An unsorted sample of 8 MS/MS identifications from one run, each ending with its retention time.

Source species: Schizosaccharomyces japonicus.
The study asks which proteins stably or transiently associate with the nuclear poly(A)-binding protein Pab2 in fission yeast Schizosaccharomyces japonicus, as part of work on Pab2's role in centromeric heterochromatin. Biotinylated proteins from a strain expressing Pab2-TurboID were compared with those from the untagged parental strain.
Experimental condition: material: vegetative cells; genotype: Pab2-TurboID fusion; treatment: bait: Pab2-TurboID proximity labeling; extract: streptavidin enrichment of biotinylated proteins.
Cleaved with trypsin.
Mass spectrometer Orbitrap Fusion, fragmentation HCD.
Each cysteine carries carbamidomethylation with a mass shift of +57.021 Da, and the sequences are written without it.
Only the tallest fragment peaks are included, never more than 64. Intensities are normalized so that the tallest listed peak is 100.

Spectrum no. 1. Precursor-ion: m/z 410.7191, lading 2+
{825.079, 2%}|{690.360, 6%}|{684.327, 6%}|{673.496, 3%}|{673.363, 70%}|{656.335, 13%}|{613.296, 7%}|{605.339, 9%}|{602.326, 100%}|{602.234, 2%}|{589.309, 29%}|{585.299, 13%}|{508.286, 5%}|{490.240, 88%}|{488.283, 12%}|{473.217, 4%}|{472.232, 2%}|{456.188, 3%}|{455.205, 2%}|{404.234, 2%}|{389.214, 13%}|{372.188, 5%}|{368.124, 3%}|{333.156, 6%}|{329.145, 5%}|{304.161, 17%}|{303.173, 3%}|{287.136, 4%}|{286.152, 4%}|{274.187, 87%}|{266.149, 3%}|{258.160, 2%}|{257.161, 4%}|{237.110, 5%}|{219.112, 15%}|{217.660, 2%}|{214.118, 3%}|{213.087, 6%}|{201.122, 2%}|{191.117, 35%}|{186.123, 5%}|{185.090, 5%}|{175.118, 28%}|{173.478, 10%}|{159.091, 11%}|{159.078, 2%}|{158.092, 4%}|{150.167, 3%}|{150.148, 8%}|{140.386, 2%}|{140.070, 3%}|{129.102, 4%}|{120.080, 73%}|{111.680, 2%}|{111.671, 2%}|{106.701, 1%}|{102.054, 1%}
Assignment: FANVDVR, probability 0.99
Fragment matches: {"602.326": "y5", "274.187": "y2", "120.080": "immonium F", "673.363": "y6", "191.117": "a2", "175.118": "y1", "219.112": "b2", "585.299": "y5-NH3", "389.214": "y3", "656.335": "y6-NH3", "488.283": "y4", "333.156": "b3", "329.145": "internal NVD", "186.123": "internal NV-CO", "372.188": "y3-NH3", "158.092": "y1-NH3", "257.161": "y2-NH3", "214.118": "internal NV"}
Retention time: 23.0 min

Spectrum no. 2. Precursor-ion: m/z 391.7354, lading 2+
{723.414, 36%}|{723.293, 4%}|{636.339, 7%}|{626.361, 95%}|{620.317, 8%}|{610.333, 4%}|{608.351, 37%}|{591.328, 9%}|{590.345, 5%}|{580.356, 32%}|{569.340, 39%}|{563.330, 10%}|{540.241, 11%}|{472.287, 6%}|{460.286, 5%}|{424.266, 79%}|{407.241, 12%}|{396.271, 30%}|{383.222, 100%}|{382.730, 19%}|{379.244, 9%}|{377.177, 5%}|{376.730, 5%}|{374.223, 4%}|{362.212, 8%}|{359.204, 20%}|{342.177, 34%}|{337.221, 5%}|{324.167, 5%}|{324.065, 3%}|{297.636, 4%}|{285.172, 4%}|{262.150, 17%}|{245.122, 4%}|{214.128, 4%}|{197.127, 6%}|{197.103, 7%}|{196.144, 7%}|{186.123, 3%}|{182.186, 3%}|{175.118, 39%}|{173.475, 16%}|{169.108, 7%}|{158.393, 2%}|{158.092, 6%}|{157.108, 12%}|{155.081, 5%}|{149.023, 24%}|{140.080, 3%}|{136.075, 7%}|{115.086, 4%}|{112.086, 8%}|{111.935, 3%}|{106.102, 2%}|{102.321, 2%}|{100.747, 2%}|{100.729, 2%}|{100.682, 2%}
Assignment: RGPLPSR, probability 0.99
Fragment matches: {"383.222": "precursor-NH3 2+", "626.361": "y6", "424.266": "b4", "569.340": "y5", "175.118": "y1", "608.351": "b6", "342.177": "y3-NH3", "580.356": "a6", "396.271": "a4", "359.204": "y3", "382.730": "precursor-H2O 2+", "262.150": "y2", "157.108": "y1-H2O", "407.241": "b4-NH3", "591.328": "b6-NH3", "112.086": "immonium R-NH3", "197.103": "b2-NH3", "158.092": "y1-NH3", "472.287": "y4", "590.345": "b6-H2O", "155.081": "internal GP", "214.128": "b2", "285.172": "y5 2+", "245.122": "y2-NH3"}
Retention time: 12.9 min

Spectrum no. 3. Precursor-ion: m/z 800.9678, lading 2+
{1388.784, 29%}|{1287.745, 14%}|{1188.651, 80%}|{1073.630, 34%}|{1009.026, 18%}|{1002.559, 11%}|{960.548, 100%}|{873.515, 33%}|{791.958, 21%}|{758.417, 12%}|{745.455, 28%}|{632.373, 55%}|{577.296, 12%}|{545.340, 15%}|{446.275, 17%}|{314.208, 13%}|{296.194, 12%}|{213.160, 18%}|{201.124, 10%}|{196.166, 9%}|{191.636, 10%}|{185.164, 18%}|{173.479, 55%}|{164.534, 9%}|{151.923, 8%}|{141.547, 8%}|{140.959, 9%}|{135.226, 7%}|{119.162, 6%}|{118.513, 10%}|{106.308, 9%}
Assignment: LVTVDLSQLSVSALR, probability 0.99
Fragment matches: {"960.548": "y9", "1188.651": "y11", "632.373": "y6", "1073.630": "y10", "873.515": "y8", "1388.784": "y13", "745.455": "y7", "791.958": "precursor-H2O 2+", "213.160": "b2", "185.164": "a2", "446.275": "y4", "545.340": "y5", "314.208": "b3", "296.194": "b3-H2O", "201.124": "internal VT"}
Retention time: 56.3 min

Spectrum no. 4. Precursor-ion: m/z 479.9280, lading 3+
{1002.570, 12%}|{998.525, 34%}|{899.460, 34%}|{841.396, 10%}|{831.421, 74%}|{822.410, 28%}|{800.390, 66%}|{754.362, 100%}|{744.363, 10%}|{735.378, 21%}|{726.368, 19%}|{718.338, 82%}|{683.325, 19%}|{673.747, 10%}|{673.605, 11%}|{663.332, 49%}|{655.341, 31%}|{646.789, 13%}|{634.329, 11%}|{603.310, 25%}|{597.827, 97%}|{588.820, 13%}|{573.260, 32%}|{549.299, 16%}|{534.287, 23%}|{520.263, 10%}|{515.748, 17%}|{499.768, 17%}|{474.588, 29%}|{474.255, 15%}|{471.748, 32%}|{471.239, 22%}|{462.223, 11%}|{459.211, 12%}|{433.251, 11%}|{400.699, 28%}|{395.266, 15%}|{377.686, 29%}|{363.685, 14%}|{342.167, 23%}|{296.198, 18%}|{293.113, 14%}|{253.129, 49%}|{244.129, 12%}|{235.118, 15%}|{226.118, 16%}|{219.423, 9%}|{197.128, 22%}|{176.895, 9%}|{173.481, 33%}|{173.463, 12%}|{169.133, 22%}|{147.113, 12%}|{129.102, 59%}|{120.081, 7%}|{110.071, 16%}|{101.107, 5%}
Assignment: KDPVVVHETQSAK, probability 0.99
Fragment matches: {"597.827": "y11 2+", "800.390": "y7", "129.102": "y1-H2O", "663.332": "y6", "998.525": "y9", "899.460": "y8", "655.341": "y12 2+", "400.699": "y7 2+", "534.287": "y5", "296.198": "internal PVV", "499.768": "y9 2+", "110.071": "immonium H", "549.299": "y10 2+", "226.118": "b2-H2O", "474.255": "precursor-NH3 3+", "395.266": "internal PVVV", "588.820": "y11-H2O 2+", "244.129": "b2", "147.113": "y1", "101.107": "a1"}
Retention time: 13.6 min

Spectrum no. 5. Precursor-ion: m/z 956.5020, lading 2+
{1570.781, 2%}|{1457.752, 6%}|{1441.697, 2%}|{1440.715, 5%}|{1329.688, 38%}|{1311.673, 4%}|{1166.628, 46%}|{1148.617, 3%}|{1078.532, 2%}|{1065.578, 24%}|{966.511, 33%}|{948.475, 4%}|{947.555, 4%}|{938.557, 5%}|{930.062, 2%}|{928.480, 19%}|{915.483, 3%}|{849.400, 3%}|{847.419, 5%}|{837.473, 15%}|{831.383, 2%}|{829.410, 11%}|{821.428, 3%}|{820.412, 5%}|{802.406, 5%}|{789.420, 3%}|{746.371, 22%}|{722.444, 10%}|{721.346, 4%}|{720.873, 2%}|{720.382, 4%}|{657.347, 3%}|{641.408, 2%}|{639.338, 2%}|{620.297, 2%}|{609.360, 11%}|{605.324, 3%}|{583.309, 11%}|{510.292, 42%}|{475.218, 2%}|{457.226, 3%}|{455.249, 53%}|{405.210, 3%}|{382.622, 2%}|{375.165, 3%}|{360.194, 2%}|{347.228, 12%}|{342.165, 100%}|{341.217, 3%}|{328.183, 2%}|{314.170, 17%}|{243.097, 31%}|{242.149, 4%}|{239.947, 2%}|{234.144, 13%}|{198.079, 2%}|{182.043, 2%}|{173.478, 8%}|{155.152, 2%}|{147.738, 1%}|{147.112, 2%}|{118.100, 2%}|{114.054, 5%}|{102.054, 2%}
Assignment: (ac)-AEVLQYTVEDLVYLSK, probability 0.99
Fragment matches: {"342.165": "b3", "455.249": "b4", "1166.628": "y10", "510.292": "y4", "1329.688": "y11", "966.511": "y8", "243.097": "b2", "1065.578": "y9", "746.371": "b6", "928.480": "b8-H2O", "314.170": "a3", "837.473": "y7", "234.144": "y2", "347.228": "y3", "583.309": "b5", "829.410": "b7-H2O", "609.360": "y5", "722.444": "y6", "1457.752": "y12", "847.419": "b7", "114.054": "b1", "1440.715": "y12-NH3", "242.149": "internal LQ", "1311.673": "y11-H2O", "341.217": "internal VLQ", "1148.617": "y10-H2O", "457.226": "internal VEDL", "405.210": "internal LQY", "147.112": "y1", "102.054": "immonium E"}
Retention time: 59.7 min

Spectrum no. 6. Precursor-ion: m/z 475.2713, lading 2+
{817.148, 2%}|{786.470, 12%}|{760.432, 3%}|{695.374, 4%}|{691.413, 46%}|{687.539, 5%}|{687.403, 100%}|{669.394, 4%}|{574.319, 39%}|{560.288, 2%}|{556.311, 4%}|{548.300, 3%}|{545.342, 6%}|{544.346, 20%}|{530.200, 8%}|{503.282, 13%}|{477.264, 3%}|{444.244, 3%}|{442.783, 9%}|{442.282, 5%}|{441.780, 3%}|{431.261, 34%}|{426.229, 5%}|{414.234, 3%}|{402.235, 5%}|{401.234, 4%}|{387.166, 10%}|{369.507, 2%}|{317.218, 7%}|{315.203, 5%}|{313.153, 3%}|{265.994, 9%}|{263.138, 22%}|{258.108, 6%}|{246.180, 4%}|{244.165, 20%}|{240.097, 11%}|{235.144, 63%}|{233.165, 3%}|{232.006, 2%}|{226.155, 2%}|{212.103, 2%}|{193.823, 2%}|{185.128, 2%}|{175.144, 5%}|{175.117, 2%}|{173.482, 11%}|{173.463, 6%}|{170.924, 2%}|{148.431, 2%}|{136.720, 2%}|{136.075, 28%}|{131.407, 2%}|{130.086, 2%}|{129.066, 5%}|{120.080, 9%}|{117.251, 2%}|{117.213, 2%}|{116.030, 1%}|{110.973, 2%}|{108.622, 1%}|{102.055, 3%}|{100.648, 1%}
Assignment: YVIATSAPK, probability 0.99
Fragment matches: {"687.403": "y7", "235.144": "a2", "574.319": "y6", "136.075": "immonium Y", "263.138": "b2", "244.165": "y2", "503.282": "y5", "786.470": "y8", "402.235": "y4", "315.203": "y3", "669.394": "y7-H2O", "556.311": "y6-H2O", "226.155": "y2-H2O", "185.128": "internal IA", "130.086": "y1-NH3"}
Retention time: 23.3 min

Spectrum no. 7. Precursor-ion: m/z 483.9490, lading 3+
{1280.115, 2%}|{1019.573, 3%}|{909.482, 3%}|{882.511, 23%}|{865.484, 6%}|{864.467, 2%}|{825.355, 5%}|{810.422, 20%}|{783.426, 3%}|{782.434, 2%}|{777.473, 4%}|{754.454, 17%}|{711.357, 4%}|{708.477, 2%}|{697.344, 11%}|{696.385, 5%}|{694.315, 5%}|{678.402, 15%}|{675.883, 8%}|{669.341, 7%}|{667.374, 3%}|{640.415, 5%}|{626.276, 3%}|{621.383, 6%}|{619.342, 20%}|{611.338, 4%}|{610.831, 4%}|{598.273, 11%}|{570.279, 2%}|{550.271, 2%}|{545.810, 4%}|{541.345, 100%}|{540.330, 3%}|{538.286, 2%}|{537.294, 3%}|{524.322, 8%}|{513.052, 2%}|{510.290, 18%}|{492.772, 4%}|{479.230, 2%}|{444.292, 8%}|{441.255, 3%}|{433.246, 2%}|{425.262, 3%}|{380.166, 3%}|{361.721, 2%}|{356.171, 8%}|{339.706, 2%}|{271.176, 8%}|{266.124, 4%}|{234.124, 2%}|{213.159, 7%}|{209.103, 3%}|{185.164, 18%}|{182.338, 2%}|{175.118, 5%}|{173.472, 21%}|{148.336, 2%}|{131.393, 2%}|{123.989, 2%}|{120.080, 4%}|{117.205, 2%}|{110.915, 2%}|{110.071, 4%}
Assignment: VLFAHQNVPGVLR, probability 0.99
Fragment matches: {"541.345": "y5", "882.511": "y8", "810.422": "b7", "619.342": "y11 2+", "510.290": "y9 2+", "185.164": "a2", "754.454": "y7", "444.292": "y4", "675.883": "y12 2+", "524.322": "y5-NH3", "271.176": "y5 2+", "356.171": "internal FAH", "213.159": "b2", "865.484": "y8-NH3", "175.118": "y1", "696.385": "b6", "640.415": "y6", "110.071": "immonium H", "545.810": "y10 2+", "266.124": "internal HQ", "120.080": "immonium F", "611.338": "y11-NH3 2+ 13C", "610.831": "y11-NH3 2+", "537.294": "y10-NH3 2+", "380.166": "internal HQN", "667.374": "y12-NH3 2+", "1019.573": "y9", "209.103": "internal AH", "782.434": "a7", "433.246": "y8-NH3 2+"}
Retention time: 38.9 min

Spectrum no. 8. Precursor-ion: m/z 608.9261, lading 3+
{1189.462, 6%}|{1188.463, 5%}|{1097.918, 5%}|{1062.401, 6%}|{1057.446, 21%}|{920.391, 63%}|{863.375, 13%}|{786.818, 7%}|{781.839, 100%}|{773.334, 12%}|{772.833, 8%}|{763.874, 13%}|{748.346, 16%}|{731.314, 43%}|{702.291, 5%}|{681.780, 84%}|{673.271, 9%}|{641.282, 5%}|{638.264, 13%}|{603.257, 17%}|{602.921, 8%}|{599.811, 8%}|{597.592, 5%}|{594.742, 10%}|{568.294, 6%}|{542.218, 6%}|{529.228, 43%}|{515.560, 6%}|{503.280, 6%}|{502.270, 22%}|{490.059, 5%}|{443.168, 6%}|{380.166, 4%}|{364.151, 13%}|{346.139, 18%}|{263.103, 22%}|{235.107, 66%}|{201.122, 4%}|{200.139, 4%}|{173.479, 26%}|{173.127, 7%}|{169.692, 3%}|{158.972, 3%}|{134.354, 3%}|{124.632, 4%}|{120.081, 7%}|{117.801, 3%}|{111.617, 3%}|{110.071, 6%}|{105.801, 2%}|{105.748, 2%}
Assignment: DFTVSSMHGDMDQAQR, probability 0.99
Fragment matches: {"781.839": "y14 2+", "681.780": "y12 2+", "235.107": "a2", "920.391": "y8", "731.314": "y13 2+", "529.228": "y9 2+", "263.103": "b2", "502.270": "y4", "1057.446": "y9", "346.139": "b3-H2O", "603.257": "precursor-H2O 3+ 13C", "748.346": "y6", "638.264": "y11 2+", "364.151": "b3", "863.375": "y7", "773.334": "y14-H2O 2+ 13C", "673.271": "y12-NH3 2+", "602.921": "precursor-H2O 3+", "772.833": "y14-H2O 2+", "173.127": "internal TV-CO", "120.081": "immonium F", "110.071": "immonium H", "443.168": "internal SSMH", "201.122": "internal TV"}
Retention time: 32.9 min